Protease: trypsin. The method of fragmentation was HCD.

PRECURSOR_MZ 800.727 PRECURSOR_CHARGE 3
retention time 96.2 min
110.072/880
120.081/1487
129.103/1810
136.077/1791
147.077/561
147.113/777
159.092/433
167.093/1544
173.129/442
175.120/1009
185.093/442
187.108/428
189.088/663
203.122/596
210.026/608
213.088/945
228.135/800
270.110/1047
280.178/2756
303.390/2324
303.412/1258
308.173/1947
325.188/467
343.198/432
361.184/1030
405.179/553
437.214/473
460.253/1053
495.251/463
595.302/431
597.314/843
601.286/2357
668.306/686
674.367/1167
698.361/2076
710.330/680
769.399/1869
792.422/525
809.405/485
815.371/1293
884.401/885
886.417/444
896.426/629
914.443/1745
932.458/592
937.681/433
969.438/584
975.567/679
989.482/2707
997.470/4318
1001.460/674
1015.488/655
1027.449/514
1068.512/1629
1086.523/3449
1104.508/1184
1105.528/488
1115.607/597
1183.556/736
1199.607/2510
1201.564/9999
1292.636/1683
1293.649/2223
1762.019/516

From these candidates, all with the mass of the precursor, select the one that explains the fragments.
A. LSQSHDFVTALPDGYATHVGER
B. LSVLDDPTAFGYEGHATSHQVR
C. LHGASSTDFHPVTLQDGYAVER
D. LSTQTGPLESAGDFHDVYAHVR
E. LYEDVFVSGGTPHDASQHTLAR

A (LSQSHDFVTALPDGYATHVGER). b and y ions matched: 18 for A, 1 for B, 2 for C, 1 for D and 1 for E.

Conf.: high, 99%
Annotated peaks: 110.072 = immonium H | 120.081 = immonium F | 136.077 = immonium Y | 173.129 = a2 | 175.120 = y1 | 185.093 = int PD-CO | 213.088 = int PD | 270.110 = int PDG | 361.184 = y3 | 460.253 = y4 | 495.251 = y9²⁺ | 597.314 = y5 | 601.286 = y11²⁺ | 668.306 = b6 | 698.361 = y6 | 769.399 = y7 | 815.371 = b7 | 896.426 = b8-H2O | 914.443 = b8 | 932.458 = y8 | 989.482 = y9 | 997.470 = b9-H2O | 1015.488 = b9 | 1068.512 = b10-H2O | 1086.523 = b10 | 1104.508 = y10 | 1183.556 = y11-H2O | 1199.607 = b11 | 1201.564 = y11